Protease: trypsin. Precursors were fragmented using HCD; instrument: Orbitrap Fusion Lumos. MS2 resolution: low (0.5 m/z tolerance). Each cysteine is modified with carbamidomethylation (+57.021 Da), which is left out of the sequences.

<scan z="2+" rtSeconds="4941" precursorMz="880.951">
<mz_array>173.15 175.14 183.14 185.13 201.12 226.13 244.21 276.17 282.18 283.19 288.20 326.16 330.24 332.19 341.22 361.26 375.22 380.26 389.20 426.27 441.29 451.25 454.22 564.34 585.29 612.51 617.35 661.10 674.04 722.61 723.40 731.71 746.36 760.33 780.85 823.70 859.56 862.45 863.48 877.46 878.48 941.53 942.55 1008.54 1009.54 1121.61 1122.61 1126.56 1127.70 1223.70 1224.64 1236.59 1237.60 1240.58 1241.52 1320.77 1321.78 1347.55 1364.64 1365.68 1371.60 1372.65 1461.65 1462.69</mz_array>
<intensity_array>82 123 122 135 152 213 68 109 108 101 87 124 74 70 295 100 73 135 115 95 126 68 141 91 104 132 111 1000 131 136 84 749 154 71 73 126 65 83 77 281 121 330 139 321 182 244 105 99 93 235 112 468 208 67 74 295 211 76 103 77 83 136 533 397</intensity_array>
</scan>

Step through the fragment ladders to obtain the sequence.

The uncharged mass of the precursor at m/z 880.951 (2+) is 1759.887 Da.

y series, read from the C-terminus, starting from water plus a proton (19.018):
y1 175.14: +156.12 = R
y2 288.20: +113.06 = L/I
y3 375.22: +87.02 = S
y5 617.35: +242.13 = a gap that may be E + L/I, or K/Q + N (this step gives no order)
y6 746.36: +129.01 = E
y7 877.46: +131.10 = M
y8 1008.54: +131.08 = M
y9 1121.61: +113.07 = L/I
y10 1236.59: +114.98 = D
y11 1364.64: +128.05 = K/Q
y12 1461.65: +97.01 = P
The last y ion falls 299.24 short of MH+, which corresponds to a gap that may be L/I + W (this step gives no order)

These singly charged ions give only part of the sequence: {299.24}P(K/Q)DLMME{242.13}SLR. Each L may be isoleucine.

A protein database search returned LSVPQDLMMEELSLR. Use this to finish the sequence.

299.24: LSV, 299.185 by calculation
242.13: EL, 242.127 by calculation
Peptide mass: 1759.885 Da (calculated).

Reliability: confident
Peaks accounted for: y12++ at 731.71, y12 at 1461.65, y10 at 1236.59, y12 M+1 at 1462.69, y8 at 1008.54, y7 at 877.46, y9 at 1121.61, y10 M+1 at 1237.60, y8 M+1 at 1009.54, y6 at 746.36, b2 at 201.12, b4-NH3 at 380.26, y1 at 175.14, b2-H2O at 183.14, y7 M+1 at 878.48, y5 at 617.35, b3-H2O at 282.18, y9 M+1 at 1122.61, y11 at 1364.64, b10-H2O at 1126.56, y2 at 288.20, a2 at 173.15, y11 M+1 at 1365.68, y11-NH3 at 1347.55, y13++ at 780.85, y3 at 375.22, y7-H2O at 859.56